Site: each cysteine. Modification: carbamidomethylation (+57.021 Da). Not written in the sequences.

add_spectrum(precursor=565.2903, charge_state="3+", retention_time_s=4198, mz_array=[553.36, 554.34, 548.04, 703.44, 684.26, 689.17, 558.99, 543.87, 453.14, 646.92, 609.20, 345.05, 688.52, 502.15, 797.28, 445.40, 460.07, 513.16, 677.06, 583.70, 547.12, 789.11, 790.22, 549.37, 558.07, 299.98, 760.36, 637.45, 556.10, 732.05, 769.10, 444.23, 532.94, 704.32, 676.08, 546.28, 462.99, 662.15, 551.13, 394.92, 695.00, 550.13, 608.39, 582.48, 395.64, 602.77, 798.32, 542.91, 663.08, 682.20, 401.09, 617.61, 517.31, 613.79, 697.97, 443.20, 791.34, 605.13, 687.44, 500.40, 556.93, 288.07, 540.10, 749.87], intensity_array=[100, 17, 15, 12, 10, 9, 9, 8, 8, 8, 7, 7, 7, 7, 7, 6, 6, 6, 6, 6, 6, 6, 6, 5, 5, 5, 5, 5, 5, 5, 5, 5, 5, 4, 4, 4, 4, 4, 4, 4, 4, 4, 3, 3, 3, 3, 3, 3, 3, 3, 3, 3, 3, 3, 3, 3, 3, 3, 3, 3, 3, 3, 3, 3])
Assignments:
  288.07 y2 +LR
  345.05 y3 +G
  460.07 y4 +D
  662.15 y6 +TT
  299.98 b2 +IW
  401.09 b3 +T
  703.44 b12++
  453.14 y8++ or b7++
  689.17 y12-NH3++ or y12-H2O++
Suggested sequence: IWTQFLDQTTDGLR, 0.99
Modified residues: none
Mass error: +1.1 ppm
Matched intensity: 13%
Backbone bonds with an ion: 6 of 13

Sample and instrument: Enzyme used for proteolysis: trypsin. The fragments were produced by CID. Low-resolution MS/MS; allow 0.5 m/z on fragment masses.